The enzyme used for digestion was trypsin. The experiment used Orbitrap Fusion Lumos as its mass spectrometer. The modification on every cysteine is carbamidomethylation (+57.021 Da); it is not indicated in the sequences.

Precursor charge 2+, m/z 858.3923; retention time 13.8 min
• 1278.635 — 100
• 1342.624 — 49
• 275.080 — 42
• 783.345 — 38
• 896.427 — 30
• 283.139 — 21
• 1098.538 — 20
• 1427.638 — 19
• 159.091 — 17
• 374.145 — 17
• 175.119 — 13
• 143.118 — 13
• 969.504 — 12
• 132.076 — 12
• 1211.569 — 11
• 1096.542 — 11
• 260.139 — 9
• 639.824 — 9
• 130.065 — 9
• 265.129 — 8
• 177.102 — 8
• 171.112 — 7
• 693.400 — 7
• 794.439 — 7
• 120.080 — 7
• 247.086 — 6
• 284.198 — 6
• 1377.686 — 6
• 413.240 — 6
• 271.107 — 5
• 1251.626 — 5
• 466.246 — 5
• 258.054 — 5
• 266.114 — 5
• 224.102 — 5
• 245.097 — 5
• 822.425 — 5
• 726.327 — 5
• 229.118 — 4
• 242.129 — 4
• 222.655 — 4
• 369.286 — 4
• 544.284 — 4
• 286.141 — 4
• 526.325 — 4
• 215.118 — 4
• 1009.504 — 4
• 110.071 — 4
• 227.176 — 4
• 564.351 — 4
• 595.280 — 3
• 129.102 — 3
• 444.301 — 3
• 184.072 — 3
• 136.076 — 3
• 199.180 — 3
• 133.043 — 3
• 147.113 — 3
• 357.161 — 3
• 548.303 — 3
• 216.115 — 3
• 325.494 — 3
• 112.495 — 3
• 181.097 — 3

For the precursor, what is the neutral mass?
Neutral mass = 2 × (m/z − 1.00728) = 1714.770 Da.

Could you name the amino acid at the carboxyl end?
Arginine, written R.

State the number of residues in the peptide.
Number of residues: 13.

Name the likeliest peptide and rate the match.
NCVPM[Oxidation]EFEEYLLR
Confidence: firm
Close rivals: none close

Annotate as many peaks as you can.
  120.080 immonium F
  133.043 immonium C(cam)
  136.076 immonium Y
  175.119 y1
  247.086 a2
  258.054 b2-NH3
  275.080 b2
  357.161 internal-CVP
  374.145 b3
  564.351 y4
  693.400 y5
  822.425 y6
  969.504 y7
  1098.538 y8
  1278.635 y10-CH4SO
  1342.624 y10